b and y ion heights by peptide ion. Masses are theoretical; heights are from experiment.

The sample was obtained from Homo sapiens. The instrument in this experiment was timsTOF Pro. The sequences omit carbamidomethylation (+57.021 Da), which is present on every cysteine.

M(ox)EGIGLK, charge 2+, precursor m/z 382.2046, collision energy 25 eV
260.197 <47> y2
277.085 <27> b2
317.218 <41> y3
334.107 <34> b3
430.302 <44> y4
487.324 <100> y5
616.366 <49> y6

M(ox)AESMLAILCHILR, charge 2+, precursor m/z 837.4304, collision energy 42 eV
219.080 <99> b2
288.203 <56> y2
348.122 <71> b3
401.287 <11> y3
435.154 <93> b4
538.346 <53> y4
566.195 <45> b5
679.279 <48> b6
698.377 <94> y5
750.316 <44> b7
811.461 <100> y6
863.400 <62> b8
924.545 <85> y7
995.582 <87> y8
1108.666 <53> y9
1239.706 <13> y10
1326.738 <52> y11
1455.781 <18> y12
1526.818 <48> y13

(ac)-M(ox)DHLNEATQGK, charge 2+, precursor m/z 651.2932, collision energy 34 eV
305.080 <93> b2
332.193 <46> y3
433.241 <69> y4
442.139 <100> b3
504.278 <46> y5
555.223 <64> b4
633.320 <66> y6
669.266 <27> b5
747.363 <50> y7
798.309 <27> b6
860.447 <79> y8
869.346 <9> b7
970.393 <61> b8
1098.452 <19> b9
1112.533 <37> y10
1155.474 <8> b10

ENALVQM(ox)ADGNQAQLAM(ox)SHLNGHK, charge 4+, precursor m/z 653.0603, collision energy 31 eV
244.093 <48> b2
284.172 <20> y2
315.130 <100> b3
341.193 <10> y3
353.193 <21> y6++
428.214 <65> b4
455.236 <23> y4
470.227 <26> y8++
505.745 <62> y9++
527.282 <46> b5
562.287 <79> y10++
568.320 <21> y5
626.317 <69> y11++
655.341 <41> b6
661.835 <86> y12++
705.379 <22> y6
725.865 <35> y13++
782.886 <33> y14++
792.411 <26> y7
802.376 <31> b7
811.397 <28> y15++
868.910 <61> y16++
873.413 <15> b8
904.429 <61> y17++
939.447 <18> y8
977.947 <16> y18++
1010.484 <22> y9
1045.462 <9> b10
1123.568 <8> y10
1251.626 <23> y11
1287.563 <8> b12
1322.663 <29> y12

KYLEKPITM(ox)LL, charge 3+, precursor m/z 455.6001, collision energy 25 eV
292.166 <67> b2
405.250 <26> b3
487.289 <74> b8++
534.292 <42> b4
560.807 <42> b9++
662.387 <47> b5
703.406 <75> y6
759.440 <56> b6
872.524 <100> b7

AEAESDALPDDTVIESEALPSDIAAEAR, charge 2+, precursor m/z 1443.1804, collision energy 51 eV
246.156 <44> y2
375.199 <66> y3
446.236 <49> y4
517.273 <54> y5
603.226 <44> b6
630.357 <62> y6
674.263 <67> b7
787.347 <100> b8
929.469 <90> y9
999.427 <44> b10
1042.553 <22> y10
1113.590 <30> y11
1114.453 <55> b11
1242.632 <11> y12
1314.570 <12> b13
1329.664 <59> y13
1427.654 <54> b14
1670.859 <25> y16

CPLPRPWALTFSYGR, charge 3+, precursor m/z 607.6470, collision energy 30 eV
365.680 <25> y6++
371.175 <55> b3
395.204 <33> y3
454.234 <32> b7++
482.236 <52> y4
489.753 <42> b8++
546.295 <42> b9++
624.329 <14> b5
629.304 <61> y5
677.357 <7> y11++
725.883 <100> y12++
730.352 <91> y6
782.425 <76> y13++
830.952 <53> y14++
843.436 <8> y7
914.473 <34> y8
978.498 <19> b8
1091.582 <31> b9
1100.552 <7> y9
1192.630 <6> b10
1197.605 <26> y10

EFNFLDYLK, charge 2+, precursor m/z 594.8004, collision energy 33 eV
260.197 <66> y2
277.118 <65> b2
423.260 <100> y3
538.287 <86> y4
651.314 <52> b5
651.371 <42> y5
798.440 <72> y6
912.483 <55> y7
1059.551 <24> y8

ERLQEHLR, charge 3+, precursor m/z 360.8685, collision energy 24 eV
286.151 <49> b2
288.203 <62> y2
398.227 <54> y6++
399.235 <55> b3
425.262 <100> y3
476.278 <35> y7++
527.294 <79> b4
554.305 <43> y4
656.336 <24> b5
682.363 <17> y5
795.447 <21> y6

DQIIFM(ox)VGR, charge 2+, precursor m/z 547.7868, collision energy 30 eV
232.140 <64> y2
244.093 <48> b2
331.209 <29> y3
357.177 <69> b3
470.261 <35> b4
478.244 <50> y4
617.329 <28> b5
625.313 <100> y5
738.397 <72> y6
851.481 <52> y7

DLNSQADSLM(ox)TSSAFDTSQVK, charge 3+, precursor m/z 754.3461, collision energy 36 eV
246.181 <100> y2
430.193 <61> b4
461.272 <31> y4
562.320 <89> y5
629.289 <64> b6
824.415 <38> y7
895.452 <100> y8
1170.564 <31> y11
1632.742 <46> y15

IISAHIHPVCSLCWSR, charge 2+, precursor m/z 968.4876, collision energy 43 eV
262.151 <75> y2
448.230 <61> y3
522.303 <64> b5
608.261 <32> y4
635.388 <72> b6
721.345 <39> y5
772.446 <68> b7
808.377 <24> y6
869.499 <28> b8
968.408 <39> y7
968.568 <27> b9
1164.529 <33> y9
1215.630 <19> b11
1301.588 <100> y10
1328.714 <18> b12